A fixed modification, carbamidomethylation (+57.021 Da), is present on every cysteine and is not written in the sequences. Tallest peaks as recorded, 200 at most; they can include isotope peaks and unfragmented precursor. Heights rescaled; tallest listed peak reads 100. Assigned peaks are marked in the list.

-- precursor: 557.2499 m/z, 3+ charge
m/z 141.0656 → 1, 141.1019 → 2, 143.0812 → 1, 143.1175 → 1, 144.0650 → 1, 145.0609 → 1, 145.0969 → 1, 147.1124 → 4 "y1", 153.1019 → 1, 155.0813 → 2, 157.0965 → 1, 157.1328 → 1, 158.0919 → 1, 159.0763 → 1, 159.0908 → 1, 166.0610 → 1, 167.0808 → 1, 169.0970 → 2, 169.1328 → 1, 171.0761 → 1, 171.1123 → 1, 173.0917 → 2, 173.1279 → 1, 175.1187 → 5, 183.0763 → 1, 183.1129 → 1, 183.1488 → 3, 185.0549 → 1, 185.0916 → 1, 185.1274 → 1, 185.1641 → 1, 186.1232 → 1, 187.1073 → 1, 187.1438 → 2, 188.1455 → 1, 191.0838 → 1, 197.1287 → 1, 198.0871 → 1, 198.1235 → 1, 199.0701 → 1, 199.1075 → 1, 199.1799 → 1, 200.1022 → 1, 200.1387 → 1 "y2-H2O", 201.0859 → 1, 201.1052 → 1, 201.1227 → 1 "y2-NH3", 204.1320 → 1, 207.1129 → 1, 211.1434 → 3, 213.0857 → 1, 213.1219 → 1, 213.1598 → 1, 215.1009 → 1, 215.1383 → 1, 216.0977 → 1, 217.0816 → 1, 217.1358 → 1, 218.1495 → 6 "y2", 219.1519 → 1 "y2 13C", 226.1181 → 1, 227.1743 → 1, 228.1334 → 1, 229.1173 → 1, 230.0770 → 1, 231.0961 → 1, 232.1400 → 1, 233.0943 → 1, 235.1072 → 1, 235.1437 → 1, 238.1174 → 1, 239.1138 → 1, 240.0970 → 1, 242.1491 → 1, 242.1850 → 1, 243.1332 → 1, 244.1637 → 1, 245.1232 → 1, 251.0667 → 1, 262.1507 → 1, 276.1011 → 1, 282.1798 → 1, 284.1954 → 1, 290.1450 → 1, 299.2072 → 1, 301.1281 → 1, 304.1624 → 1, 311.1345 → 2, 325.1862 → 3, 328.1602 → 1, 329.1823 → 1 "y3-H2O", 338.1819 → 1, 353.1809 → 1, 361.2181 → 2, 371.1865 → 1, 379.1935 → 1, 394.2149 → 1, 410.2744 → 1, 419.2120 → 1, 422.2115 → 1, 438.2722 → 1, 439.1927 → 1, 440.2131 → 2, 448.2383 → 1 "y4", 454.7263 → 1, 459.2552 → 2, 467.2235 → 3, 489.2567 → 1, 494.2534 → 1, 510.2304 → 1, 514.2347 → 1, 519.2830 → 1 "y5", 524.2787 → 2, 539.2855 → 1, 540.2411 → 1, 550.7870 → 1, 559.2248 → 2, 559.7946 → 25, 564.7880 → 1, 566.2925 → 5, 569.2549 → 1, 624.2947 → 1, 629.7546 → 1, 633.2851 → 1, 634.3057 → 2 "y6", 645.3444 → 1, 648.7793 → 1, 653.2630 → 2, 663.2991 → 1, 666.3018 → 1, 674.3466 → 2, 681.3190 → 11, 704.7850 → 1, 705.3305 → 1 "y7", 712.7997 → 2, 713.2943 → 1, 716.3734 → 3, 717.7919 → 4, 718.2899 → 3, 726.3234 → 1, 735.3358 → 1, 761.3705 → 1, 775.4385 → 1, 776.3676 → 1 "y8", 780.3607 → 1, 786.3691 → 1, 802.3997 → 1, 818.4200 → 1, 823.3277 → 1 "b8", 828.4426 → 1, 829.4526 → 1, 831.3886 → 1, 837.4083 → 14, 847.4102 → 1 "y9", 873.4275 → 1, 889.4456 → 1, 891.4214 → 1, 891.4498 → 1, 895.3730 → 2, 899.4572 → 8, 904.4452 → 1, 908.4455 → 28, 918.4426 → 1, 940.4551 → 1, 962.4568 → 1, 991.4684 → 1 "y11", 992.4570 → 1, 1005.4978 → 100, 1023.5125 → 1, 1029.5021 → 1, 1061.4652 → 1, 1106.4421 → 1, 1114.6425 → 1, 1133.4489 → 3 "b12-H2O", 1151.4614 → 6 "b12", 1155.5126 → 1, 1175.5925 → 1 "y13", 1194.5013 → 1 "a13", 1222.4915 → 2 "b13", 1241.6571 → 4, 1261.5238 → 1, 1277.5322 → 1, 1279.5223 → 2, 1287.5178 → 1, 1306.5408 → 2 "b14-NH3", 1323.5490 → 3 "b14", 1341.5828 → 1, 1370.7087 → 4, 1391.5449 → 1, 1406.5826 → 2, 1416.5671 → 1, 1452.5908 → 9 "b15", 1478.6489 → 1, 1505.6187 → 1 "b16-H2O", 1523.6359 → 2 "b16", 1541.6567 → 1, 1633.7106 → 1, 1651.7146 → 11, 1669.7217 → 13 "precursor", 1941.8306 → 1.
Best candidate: EAQQALGSAAADATEAK + a calcium ion in place of two protons (+37.947 Da) (site open), 0.40 or another sequence or form, 0.60
Observed mass: 1668.728 Da

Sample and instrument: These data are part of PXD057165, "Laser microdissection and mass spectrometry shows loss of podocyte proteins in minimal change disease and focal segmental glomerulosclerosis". Sample species: Homo sapiens. Recorded for this sample: material: kidney glomeruli (laser-microdissected, FFPE biopsy); clinical group: membranous nephropathy. The protease used was trypsin. Spectrometer: Q Exactive.